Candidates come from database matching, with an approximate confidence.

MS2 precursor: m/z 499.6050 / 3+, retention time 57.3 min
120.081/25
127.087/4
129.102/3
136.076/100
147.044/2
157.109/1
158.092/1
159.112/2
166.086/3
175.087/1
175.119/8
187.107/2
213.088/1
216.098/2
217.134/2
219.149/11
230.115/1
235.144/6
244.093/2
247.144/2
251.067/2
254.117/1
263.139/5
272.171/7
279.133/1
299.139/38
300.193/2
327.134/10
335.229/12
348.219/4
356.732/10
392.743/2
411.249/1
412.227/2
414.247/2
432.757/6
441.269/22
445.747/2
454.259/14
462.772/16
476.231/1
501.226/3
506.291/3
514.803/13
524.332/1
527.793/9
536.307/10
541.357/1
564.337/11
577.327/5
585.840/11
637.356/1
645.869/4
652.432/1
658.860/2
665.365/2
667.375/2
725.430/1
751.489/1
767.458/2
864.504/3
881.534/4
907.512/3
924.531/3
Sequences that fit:
#1 YYVFPDK(carb)IRPR - 0.50
#2 (carb)-YYVFPDKIRPR - 0.05
Localization is not certain.
Observed mass: 1495.793 Da
Peak annotations (best match): 120.081 Imm-F; 136.076 Imm-Y; 157.109 y1-H2O; 158.092 y1-NH3; 175.119 y1; 213.088 internal-PD; 219.149 internal-VF-CO; 235.144 internal-YV-CO; 247.144 internal-VF; 263.139 internal-YV; 272.171 y2; 299.139 a2; 327.134 b2; 348.219 y5-NH3^2; 356.732 y5^2; 411.249 y3-NH3; 414.247 y6^2; 454.259 y7-NH3^2; 462.772 y7^2; 524.332 y4-NH3; 527.793 y8-NH3^2; 536.307 y8^2; 541.357 y4; 577.327 y9-NH3^2; 585.840 y9^2; 658.860 y10-NH3^2; 667.375 y10^2; 907.512 y7-NH3; 924.531 y7

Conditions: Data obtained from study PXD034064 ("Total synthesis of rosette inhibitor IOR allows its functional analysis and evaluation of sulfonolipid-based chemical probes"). The peptides come from proteins digested with trypsin.